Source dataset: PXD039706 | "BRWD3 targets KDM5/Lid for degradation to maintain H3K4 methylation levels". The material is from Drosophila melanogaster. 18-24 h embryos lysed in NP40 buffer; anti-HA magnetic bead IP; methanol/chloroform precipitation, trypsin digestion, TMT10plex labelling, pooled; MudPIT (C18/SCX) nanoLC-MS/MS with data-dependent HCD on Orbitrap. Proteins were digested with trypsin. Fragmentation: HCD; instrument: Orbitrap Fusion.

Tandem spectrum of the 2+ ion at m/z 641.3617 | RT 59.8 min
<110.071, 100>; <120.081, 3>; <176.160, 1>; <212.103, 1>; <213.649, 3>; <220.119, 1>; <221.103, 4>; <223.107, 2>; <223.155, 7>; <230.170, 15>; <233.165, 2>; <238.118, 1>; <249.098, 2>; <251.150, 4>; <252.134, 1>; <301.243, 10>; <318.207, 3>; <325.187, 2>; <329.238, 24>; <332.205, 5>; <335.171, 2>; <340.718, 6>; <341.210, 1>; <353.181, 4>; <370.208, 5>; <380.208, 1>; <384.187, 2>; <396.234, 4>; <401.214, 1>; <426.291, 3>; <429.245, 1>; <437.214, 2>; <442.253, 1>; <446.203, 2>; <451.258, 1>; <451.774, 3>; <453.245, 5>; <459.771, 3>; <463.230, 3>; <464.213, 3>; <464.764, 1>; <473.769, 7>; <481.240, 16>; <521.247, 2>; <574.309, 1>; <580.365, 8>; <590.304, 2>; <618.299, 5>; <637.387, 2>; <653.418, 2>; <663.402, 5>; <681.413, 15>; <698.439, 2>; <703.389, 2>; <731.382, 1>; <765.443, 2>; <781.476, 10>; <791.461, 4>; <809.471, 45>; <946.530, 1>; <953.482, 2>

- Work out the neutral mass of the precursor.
  M = (m/z − 1.00728) × 2 = 1280.709 Da.

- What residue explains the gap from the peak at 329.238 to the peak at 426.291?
  Observed 97.053, residue mass 97.053, matched to proline (P).

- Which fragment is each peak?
  223.107 y2, 953.482 y9, 329.238 b1, 426.291 b2, 580.365 b4, 681.413 b5, 809.471 b6, 946.530 b7, 473.769 b7(2+), 663.402 b5-H2O, 791.461 b6-H2O, 464.764 b7-H2O(2+), 301.243 a1, 653.418 a5, 781.476 a6, 223.155 internal-HI-CO, 251.150 internal-HI, 252.134 internal-PPG, 353.181 internal-PPGT, 384.187 internal-PGTQ, 481.240 internal-PPGTQ, 521.247 internal-PGTQH, 618.299 internal-PPGTQH, 110.071 immonium H, 120.081 immonium F, 230.170 whole tag

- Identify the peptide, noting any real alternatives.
  [TMT6plex]-VPPGTQHIFG (confidence 99%)

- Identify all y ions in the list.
  y2 and y9.